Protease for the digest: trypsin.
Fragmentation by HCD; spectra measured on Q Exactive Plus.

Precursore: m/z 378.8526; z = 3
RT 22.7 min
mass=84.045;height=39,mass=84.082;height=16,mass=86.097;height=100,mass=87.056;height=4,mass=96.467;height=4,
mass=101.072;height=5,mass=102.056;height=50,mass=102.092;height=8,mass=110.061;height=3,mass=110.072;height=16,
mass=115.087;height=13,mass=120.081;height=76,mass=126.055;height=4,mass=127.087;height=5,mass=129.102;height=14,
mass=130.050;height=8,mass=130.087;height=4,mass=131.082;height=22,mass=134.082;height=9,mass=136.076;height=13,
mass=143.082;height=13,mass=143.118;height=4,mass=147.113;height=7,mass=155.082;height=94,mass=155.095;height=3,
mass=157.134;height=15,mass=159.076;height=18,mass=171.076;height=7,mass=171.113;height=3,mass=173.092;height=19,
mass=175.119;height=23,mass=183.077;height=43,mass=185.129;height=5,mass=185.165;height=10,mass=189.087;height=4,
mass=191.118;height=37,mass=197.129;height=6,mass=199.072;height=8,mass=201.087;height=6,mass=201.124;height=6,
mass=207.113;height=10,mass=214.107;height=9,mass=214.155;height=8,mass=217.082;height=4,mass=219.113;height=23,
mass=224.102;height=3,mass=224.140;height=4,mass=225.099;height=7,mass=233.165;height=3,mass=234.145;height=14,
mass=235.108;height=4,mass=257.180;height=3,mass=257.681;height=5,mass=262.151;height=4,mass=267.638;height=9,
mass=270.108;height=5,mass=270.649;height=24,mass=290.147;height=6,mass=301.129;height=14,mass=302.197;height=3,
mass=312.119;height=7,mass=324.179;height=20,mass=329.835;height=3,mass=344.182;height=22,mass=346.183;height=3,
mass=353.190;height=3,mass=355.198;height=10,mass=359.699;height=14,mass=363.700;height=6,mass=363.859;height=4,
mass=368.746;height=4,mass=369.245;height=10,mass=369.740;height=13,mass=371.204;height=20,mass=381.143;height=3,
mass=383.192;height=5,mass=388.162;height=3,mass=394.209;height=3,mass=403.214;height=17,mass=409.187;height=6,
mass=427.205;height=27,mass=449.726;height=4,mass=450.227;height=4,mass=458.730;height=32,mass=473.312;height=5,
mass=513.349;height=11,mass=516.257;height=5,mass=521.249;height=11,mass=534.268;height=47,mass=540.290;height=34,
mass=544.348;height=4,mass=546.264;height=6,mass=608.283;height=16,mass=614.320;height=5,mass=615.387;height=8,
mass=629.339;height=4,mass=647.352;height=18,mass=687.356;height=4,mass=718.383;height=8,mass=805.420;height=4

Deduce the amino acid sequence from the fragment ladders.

For precursor m/z 378.8526 and charge 3+: neutral mass 1133.536 Da.

Beginning at water plus a proton (19.018), read the y ions from the C-terminus:
y1 147.113: +128.095 = K
y2 234.145: +87.032 = S
y3 371.204: +137.059 = H
y4 534.268: +163.064 = Y
y5 647.352: +113.084 = L/I
y6 718.383: +71.031 = A
y7 805.420: +87.037 = S
The whole peptide (MH+) lies 329.12 above the last y ion, matching a stretch of undetermined residues

What the steps support is [329.12 Da]SALYHSK; they leave the rest open. Leu and Ile weigh the same, so both are written L.

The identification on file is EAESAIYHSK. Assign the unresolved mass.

329.12: EAE, 329.122 by calculation
The peptide's calculated mass is 1133.535 Da.

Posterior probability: 0.99
Peak labels: 147.113 y1 | 234.145 y2 | 371.204 y3 | 534.268 y4 | 267.638 y4^2 | 647.352 y5 | 324.179 y5^2 | 718.383 y6 | 359.699 y6^2 | 805.420 y7 | 403.214 y7^2 | 201.087 b2 | 129.102 y1-18 | 130.087 y1-17 | 353.190 y3-18 | 516.257 y4-18 | 629.339 y5-18 | 394.209 y7-18^2 | 458.730 y8-18^2 | 183.077 b2-18 | 312.119 b3-18 | 102.056 a1 | 173.092 a2 | 388.162 internal YHS | 84.045 immonium E-18 | 84.082 immonium K-17 | 86.097 immonium L/I | 110.072 immonium H | 136.076 immonium Y